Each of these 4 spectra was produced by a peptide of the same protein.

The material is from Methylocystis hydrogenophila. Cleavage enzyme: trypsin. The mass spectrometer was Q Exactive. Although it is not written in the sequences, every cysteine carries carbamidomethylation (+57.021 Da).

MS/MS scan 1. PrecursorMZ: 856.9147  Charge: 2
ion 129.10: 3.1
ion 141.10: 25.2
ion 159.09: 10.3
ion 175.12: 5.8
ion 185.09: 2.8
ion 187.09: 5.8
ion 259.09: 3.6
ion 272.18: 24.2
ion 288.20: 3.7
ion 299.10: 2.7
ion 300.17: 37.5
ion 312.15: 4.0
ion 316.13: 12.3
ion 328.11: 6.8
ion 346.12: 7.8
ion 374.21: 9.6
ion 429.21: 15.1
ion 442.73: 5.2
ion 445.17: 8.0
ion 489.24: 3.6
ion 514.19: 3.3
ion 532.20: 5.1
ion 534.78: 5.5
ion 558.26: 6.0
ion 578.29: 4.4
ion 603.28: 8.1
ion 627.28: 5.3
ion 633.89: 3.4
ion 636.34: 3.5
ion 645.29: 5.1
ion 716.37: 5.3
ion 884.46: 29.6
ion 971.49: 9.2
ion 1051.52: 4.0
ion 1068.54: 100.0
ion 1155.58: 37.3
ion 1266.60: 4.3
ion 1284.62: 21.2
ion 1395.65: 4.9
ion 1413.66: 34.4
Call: IWEESPSPALNDAQR 99%
What each peak is: y1 = 175.12, y3 = 374.21, y4 = 489.24, y5 = 603.28, y6 = 716.37, y8 = 884.46, y8^2 = 442.73, y9 = 971.49, y10 = 1068.54, y10^2 = 534.78, y11 = 1155.58, y11^2 = 578.29, y12 = 1284.62, y13 = 1413.66, b2 = 300.17, b3 = 429.21, b4 = 558.26, b5 = 645.29, y10-NH3 = 1051.52, y12-H2O = 1266.60, y13-H2O = 1395.65, b5-H2O = 627.28, a2 = 272.18, internal-SP = 185.09, internal-EE = 259.09, internal-WE = 316.13, internal-EES-H2O = 328.11, internal-EES = 346.12, internal-WEE = 445.17, internal-WEES = 532.20, imm W = 159.09

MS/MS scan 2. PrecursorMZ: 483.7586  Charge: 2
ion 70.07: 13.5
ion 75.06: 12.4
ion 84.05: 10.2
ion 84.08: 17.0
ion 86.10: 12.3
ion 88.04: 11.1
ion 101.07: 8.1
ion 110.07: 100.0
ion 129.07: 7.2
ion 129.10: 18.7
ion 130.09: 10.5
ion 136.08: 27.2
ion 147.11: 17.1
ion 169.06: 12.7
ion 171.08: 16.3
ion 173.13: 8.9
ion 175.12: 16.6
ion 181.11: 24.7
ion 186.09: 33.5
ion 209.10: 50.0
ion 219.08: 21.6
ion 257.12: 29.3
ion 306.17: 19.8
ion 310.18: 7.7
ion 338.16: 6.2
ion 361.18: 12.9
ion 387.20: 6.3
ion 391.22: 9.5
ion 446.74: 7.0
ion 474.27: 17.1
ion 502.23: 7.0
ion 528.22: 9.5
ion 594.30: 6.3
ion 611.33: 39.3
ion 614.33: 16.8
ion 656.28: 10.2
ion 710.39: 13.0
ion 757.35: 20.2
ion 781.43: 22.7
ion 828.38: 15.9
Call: GQAVHLGER 99%
What each peak is: y1 = 175.12, y3 = 361.18, y4 = 474.27, y5 = 611.33, y5^2 = 306.17, y6 = 710.39, y7 = 781.43, y7^2 = 391.22, b2 = 186.09, b3 = 257.12, y5-NH3 = 594.30, y8-NH3^2 = 446.74, b2-NH3 = 169.06, imm E-H2O = 84.05, imm L/I = 86.10, imm Q = 101.07, imm H = 110.07
Probably co-isolated: HAFGDQYK (2+, m/z 483.23): y1 = 147.11, b2 = 209.10, y2 = 310.18, b5 = 528.22, b6 = 656.28, y6 = 757.35, y7 = 828.38

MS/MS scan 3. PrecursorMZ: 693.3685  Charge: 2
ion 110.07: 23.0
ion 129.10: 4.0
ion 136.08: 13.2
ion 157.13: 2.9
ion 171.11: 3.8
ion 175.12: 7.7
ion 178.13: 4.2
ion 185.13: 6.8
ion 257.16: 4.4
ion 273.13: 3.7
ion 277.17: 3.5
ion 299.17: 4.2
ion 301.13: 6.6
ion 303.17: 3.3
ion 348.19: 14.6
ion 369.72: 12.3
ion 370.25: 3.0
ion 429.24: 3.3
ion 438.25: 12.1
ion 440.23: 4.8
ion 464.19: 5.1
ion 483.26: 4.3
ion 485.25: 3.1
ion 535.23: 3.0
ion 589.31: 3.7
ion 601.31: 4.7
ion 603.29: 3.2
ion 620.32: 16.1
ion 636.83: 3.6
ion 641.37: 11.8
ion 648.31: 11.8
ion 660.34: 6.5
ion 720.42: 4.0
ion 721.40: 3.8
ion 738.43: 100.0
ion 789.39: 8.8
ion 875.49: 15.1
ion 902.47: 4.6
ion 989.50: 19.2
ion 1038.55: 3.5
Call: IAYYHPPGGVGVR 99%
What each peak is: y1 = 175.12, y7 = 641.37, y8 = 738.43, y8^2 = 369.72, y9 = 875.49, y9^2 = 438.25, y10 = 1038.55, y11^2 = 601.31, y12^2 = 636.83, b2 = 185.13, b3 = 348.19, b5 = 648.31, y2-NH3 = 257.16, y8-NH3 = 721.40, a2 = 157.13, a5 = 620.32, internal-YH-CO = 273.13, internal-YH = 301.13, internal-YYH = 464.19, internal-AYYH = 535.23, imm H = 110.07, imm Y = 136.08

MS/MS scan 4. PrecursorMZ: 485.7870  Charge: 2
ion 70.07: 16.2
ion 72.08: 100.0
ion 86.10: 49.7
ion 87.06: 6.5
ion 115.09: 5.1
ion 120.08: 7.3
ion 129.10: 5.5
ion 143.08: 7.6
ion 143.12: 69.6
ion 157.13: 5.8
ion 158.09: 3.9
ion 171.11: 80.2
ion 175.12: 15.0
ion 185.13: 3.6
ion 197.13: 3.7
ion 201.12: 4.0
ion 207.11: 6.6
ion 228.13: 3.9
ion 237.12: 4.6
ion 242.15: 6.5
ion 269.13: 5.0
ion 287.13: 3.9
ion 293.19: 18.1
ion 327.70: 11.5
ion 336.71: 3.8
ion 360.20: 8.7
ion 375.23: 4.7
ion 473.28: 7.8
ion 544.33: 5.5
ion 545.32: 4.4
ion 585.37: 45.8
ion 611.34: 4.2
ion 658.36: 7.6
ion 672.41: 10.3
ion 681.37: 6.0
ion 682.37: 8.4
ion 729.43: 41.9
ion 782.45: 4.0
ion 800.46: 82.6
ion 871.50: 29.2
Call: VAAGSPLSLR 99%
What each peak is: y1 = 175.12, y3 = 375.23, y5 = 585.37, y5^2 = 293.19, y6 = 672.41, y6^2 = 336.71, y7 = 729.43, y8 = 800.46, y9 = 871.50, b2 = 171.11, b3 = 242.15, y1-NH3 = 158.09, y6-H2O^2 = 327.70, y8-H2O = 782.45, a2 = 143.12, internal-AA-CO = 115.09, internal-AA = 143.08, internal-LS = 201.12, internal-AAGS = 287.13, imm P = 70.07, imm V = 72.08, imm L/I = 86.10

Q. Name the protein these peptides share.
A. Biotin carboxylase (accC, A0ABX6EGJ5, Methylocystis rosea).

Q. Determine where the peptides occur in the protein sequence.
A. GQAVHLGER (219-227), IWEESPSPALNDAQR (238-252), VAAGSPLSLR (314-323), IAYYHPPGGVGVR (353-365).

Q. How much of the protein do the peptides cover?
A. Of the 452 residues in the protein, the peptides cover 47, or 10%.